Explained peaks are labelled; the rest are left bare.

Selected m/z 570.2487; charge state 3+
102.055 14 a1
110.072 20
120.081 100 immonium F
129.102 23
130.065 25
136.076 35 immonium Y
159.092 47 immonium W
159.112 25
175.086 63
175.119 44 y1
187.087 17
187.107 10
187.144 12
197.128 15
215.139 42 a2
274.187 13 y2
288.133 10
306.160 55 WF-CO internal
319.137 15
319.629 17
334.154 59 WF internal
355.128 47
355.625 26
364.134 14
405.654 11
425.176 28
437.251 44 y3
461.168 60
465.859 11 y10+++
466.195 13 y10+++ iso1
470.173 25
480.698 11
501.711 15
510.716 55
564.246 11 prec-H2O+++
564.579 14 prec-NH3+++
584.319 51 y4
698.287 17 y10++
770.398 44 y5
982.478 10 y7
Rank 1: ELAPYDPDWFYVR + a calcium ion in place of two protons (+37.947 Da) (site open) (0.90)

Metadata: Species of origin: Drosophila melanogaster. For digestion, trypsin was used. Acquisition: HCD on Q Exactive.